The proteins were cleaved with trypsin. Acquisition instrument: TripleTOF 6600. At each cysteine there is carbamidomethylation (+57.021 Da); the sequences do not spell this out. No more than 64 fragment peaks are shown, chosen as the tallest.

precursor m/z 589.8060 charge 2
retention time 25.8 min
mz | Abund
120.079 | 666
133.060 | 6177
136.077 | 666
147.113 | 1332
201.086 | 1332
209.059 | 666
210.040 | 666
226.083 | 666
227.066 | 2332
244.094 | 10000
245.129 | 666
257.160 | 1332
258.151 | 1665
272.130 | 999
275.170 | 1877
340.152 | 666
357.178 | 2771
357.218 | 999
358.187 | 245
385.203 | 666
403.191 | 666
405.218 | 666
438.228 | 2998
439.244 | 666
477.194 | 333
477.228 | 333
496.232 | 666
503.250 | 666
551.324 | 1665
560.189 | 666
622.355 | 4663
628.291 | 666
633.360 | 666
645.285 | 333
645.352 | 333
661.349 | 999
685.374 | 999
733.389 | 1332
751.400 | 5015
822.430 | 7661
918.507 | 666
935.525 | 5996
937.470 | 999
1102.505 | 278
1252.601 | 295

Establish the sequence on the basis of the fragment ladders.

Precursor: m/z 589.8060; charge: 2+; neutral mass: 1177.597 Da.

Here is the y series, read from the C-terminus and starting from water plus a proton (19.018):
y1 147.113: +128.095 = K
y2 275.170: +128.057 = Q
y3 438.228: +163.058 = Y
y4 551.324: +113.096 = L/I
y5 622.355: +71.031 = A
y6 751.400: +129.045 = E
y7 822.430: +71.030 = A
y8 935.525: +113.095 = L/I
Final y -> MH+: 243.08 = a gap consistent with D + Q, or E + N

b series | from N-terminus | start H+ (1.007):
b2 244.094: +243.087 = a gap consistent with D + Q, or E + N, or G + W
b3 357.178: +113.084 = L/I
b 628.291: +271.113 = a gap consistent with D + R

Reading, N- to C-terminus: (243.087 Da)LAEALYQK (unresolved stretches are given as masses). L is written for L/I.

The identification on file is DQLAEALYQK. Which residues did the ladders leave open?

DQ accounts for the 243.087 gap (calc. 243.086).
Total: 1177.598 Da calculated, 1177.597 Da from the precursor.

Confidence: near certain, 99%
Matched peaks: 136.08 is imm. Y, 147.11 is y1, 201.09 is int AE, 226.08 is b2-H2O, 227.07 is b2-NH3, 244.09 is b2, 257.16 is y2-H2O, 275.17 is y2, 340.15 is b3-NH3, 357.18 is b3, 438.23 is y3, 551.32 is y4, 622.36 is y5, 628.29 is b6, 733.39 is y6-H2O, 751.40 is y6, 822.43 is y7, 918.51 is y8-NH3, 935.53 is y8